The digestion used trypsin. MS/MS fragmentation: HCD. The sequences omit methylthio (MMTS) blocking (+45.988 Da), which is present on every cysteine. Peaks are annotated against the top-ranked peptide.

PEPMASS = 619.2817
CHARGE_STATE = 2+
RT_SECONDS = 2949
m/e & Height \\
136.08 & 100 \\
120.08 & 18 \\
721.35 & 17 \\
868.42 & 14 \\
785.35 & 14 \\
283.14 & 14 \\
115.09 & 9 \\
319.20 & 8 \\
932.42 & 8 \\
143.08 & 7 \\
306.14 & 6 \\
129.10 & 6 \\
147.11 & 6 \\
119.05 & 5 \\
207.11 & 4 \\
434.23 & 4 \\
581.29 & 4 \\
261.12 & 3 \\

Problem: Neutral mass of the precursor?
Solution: It comes to 1236.549 Da, via (m/z − 1.00728) × 2.

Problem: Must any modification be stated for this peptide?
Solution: Modified: yes (oxidation on M6).

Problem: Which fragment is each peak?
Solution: a2 115.09, immonium F 120.08, y1-H2O 129.10, immonium Y 136.08, b2 143.08, y1 147.11, b3 306.14, y3 319.20, y4 434.23, y5 581.29, y7-CH4SO 721.35, y7 785.35, y8-CH4SO 868.42, y8 932.42

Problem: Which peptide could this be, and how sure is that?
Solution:
- AAYFGM[Oxidation]FDTAK: 0.99